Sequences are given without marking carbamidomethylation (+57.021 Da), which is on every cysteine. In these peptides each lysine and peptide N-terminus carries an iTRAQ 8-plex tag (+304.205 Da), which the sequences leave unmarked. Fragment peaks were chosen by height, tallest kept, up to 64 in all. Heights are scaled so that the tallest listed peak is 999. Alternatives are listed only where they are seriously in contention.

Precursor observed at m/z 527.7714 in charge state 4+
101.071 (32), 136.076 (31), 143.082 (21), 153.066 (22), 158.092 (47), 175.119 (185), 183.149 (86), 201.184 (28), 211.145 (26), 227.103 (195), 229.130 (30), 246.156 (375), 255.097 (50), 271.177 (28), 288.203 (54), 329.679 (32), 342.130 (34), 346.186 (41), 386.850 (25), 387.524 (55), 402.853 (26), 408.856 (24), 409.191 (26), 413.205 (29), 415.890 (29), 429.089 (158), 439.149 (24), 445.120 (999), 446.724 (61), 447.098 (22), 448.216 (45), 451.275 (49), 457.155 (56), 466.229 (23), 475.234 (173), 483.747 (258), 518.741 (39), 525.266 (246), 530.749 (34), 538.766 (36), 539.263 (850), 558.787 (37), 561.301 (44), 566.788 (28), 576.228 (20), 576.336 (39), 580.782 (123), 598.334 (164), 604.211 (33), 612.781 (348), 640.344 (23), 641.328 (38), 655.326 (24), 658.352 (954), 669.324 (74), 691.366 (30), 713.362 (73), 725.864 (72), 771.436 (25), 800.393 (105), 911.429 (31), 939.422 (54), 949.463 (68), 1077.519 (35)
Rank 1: RDDNSGQM[Oxidation]LLPLSDAR (prob. 99%)
Chemical formula: C79[13C]7H146N27[15N]O31S | Monoisotopic mass: 2107.0635 Da | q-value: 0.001 | Protein match: Plectin (Plec, P30427) | Position in protein: 4006-4021 | Precursor neutral mass: 2107.056 Da | Order taken from the database: R1-D2, N4-S5, S13-D14
Peak labels: 101.071: imm Q, 158.092: y1-17, 175.119: y1, 183.149: internal-LP-28, 211.145: internal-LP, 229.130: y2-17, 246.156: y2, 329.679: y6^2+, 346.186: b3^2+, 413.205: internal-PLSD, 446.724: b5^2+, 448.216: y4, 466.229: b6-18^2+, 475.234: b6^2+, 530.749: b7-17^2+, 539.263: b7^2+, 561.301: y5, 576.336: b2, 612.781: b8^2+, 640.344: y6-18, 641.328: y6-17, 658.352: y6, 669.324: b9^2+, 691.366: b3, 725.864: b10^2+, 771.436: y7, 949.463: b6, 1077.519: b7

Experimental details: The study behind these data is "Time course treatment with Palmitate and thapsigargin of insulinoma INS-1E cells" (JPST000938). Sample source (organism): Rattus rattus. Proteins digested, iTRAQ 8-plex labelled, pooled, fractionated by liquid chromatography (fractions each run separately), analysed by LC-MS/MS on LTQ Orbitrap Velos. The sample: material: INS-1E insulinoma cells; strain: INS-1E. Protease for the digest: trypsin. Measured on LTQ Orbitrap Velos (HCD).